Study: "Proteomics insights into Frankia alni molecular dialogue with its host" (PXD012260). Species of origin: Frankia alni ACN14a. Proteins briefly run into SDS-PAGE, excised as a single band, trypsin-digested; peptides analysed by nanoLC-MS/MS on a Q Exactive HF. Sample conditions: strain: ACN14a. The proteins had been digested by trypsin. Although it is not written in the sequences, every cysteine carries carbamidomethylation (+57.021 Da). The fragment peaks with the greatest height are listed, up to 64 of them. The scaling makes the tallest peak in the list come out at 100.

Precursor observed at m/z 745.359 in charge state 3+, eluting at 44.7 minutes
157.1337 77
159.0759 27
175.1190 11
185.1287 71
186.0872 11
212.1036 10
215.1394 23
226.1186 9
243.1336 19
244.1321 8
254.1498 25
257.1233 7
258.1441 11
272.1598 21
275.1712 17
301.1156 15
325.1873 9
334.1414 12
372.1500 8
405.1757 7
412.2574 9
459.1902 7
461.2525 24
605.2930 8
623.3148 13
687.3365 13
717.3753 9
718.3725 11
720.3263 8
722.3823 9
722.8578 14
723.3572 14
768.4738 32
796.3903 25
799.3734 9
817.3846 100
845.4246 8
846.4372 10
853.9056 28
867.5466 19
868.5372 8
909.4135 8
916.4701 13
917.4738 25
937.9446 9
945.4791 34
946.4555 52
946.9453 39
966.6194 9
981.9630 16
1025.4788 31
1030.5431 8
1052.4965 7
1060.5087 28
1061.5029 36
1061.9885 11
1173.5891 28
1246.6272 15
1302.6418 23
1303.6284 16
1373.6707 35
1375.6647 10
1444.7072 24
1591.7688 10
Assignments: y2 +QK (275.1712) | y3 +W (461.2525) | y6 +GSD (720.3263) | y7 +P (817.3846) | y8 +K (945.4791) | y9 +D (1060.5087) | y10 +L (1173.5891) | y11 +E (1302.6418) | y12 +A (1373.6707) | y12²⁺ (687.3365) | y13 +A (1444.7072) | y13²⁺ (722.8578) | y14 +F (1591.7688) | y14²⁺ (796.3903) | y15²⁺ +D (853.9056) | y18²⁺ +AGQ (981.9630) | y19²⁺ +S (1025.4788) | b2 +IA (185.1287) | b3 +S (272.1598) | y2-NH3 (258.1441) | y7-H2O (799.3734) | y16-NH3²⁺ (909.4135) | b3-H2O (254.1498) | b4-H2O (325.1873) | a2 (157.1337) | int AS (159.0759) | int GQ (186.0872) | int EL-CO (215.1394) | int EL (243.1336) | int AGQ (257.1233) | int GQD (301.1156) | int DFA (334.1414) | int AGQD (372.1500) | int DFAA (405.1757) | y13²⁺ isotope (723.3572) | y9 isotope (1061.5029)
Best candidate: IASAGQDFAAELDKPGSDWQK, probability 0.99
Monoisotopic mass: 2233.0651 Da | Bonds covered: 14 of 20 | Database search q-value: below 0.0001 | Protein: Chitin-binding protein (Partial match) (FRAAL0124, Q0RUD7) | Position in protein: 65-85 | Measured neutral mass: 2233.055 Da | Residues whose order the peaks leave open: I1-A2, A4-Q6, G16-D18, Q20-K21